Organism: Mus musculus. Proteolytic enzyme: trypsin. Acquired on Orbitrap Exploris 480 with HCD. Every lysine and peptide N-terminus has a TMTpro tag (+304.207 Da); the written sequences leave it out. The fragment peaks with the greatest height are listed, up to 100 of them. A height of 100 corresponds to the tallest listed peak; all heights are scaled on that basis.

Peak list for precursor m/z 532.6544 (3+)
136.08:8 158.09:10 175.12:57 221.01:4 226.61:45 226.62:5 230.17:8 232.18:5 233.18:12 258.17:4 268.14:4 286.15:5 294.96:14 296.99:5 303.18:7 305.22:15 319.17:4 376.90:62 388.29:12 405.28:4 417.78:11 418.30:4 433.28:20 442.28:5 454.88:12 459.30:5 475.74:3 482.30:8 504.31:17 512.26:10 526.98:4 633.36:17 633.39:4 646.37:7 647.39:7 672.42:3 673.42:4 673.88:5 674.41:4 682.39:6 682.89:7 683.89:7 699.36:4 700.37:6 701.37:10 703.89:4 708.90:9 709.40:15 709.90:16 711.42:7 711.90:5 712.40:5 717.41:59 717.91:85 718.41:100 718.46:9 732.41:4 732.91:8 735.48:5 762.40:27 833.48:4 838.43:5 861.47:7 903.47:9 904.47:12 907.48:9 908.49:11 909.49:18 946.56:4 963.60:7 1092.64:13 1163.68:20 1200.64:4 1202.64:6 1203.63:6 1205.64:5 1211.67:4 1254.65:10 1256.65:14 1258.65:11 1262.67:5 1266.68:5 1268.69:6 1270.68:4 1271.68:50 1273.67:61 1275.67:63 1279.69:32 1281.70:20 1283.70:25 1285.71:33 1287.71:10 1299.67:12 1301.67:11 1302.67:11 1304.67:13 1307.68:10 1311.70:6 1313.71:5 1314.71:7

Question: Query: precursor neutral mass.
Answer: 1594.941 Da, calculated as (m/z − 1.00728) × 3.

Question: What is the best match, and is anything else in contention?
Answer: QAEEVKQR (confident)

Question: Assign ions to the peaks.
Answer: 175.12 (y1) | 303.18 (y2) | 735.48 (y3) | 417.78 (y4²⁺) | 963.60 (y5) | 482.30 (y5²⁺) | 1092.64 (y6) | 1163.68 (y7) | 433.28 (b1) | 504.31 (b2) | 633.36 (b3) | 762.40 (b4) | 861.47 (b5) | 647.39 (b6²⁺) | 711.42 (b7²⁺) | 158.09 (y1-NH3) | 286.15 (y2-NH3) | 718.46 (y3-NH3) | 946.56 (y5-NH3) | 405.28 (a1) | 833.48 (a5) | 526.98 (parent-NH3³⁺) | 305.22 (whole tag)

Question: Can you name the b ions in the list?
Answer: b1, b2, b3, b4, b5, b6 and b7.